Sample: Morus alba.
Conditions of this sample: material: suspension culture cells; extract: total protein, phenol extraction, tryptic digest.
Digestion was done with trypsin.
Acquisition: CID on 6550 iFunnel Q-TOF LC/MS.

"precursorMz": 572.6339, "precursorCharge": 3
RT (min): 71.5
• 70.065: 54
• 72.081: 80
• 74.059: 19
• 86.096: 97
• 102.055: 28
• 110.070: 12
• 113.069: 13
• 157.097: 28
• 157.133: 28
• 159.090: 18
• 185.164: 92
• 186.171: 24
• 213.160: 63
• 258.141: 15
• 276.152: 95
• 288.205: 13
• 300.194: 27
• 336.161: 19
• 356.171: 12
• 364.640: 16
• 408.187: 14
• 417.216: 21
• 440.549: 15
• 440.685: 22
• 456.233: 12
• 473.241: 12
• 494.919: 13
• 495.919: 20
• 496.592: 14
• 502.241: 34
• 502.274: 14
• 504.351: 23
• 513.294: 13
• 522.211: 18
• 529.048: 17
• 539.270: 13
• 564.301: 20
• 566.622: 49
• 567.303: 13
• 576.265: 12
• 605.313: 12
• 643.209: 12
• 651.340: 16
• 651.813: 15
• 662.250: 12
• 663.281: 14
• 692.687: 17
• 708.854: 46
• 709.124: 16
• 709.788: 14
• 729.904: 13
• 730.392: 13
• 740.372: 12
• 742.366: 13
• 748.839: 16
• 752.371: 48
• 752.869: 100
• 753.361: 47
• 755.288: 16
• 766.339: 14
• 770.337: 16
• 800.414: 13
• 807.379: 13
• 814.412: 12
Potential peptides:
#1 VLSPTESFIHTLDEK (probable)
Elemental formula: C77H122N18O26 | Calculated monoisotopic mass: 1714.8778 Da | Mass error: +1.2 ppm | Matched intensity: 47%
Identified fragments:
• 70.065: 54 Imm-P
• 72.081: 80 Imm-V
• 74.059: 19 y1++
• 86.096: 97 Imm-L/I
• 102.055: 28 Imm-E
• 110.070: 12 Imm-H
• 113.069: 13 ?
• 157.097: 28 ?
• 157.133: 28 ?
• 159.090: 18 ?
• 185.164: 92 a2
• 186.171: 24 ?
• 213.160: 63 b2
• 258.141: 15 y2-H2O
• 276.152: 95 y2
• 288.205: 13 ?
• 300.194: 27 b3
• 336.161: 19 ?
• 356.171: 12 ?
• 364.640: 16 ?
• 408.187: 14 ?
• 417.216: 21 ?
• 440.549: 15 ?
• 440.685: 22 ?
• 456.233: 12 ?
• 473.241: 12 ?
• 494.919: 13 ?
• 495.919: 20 ?
• 496.592: 14 ?
• 502.241: 34 ?
• 502.274: 14 ?
• 504.351: 23 ?
• 513.294: 13 ?
• 522.211: 18 ?
• 529.048: 17 ?
• 539.270: 13 ?
• 564.301: 20 ?
• 566.622: 49 prec-H2O+++
• 567.303: 13 ?
• 576.265: 12 ?
• 605.313: 12 y5
• 643.209: 12 ?
• 651.340: 16 ?
• 651.813: 15 y11-NH3++
• 662.250: 12 ?
• 663.281: 14 ?
• 692.687: 17 ?
• 708.854: 46 y12++
• 709.124: 16 ?
• 709.788: 14 ?
• 729.904: 13 ?
• 730.392: 13 ?
• 740.372: 12 ?
• 742.366: 13 y6
• 748.839: 16 ?
• 752.371: 48 y13++
• 752.869: 100 ?
• 753.361: 47 ?
• 755.288: 16 ?
• 766.339: 14 ?
• 770.337: 16 ?
• 800.414: 13 y14-NH3++
• 807.379: 13 ?
• 814.412: 12 ?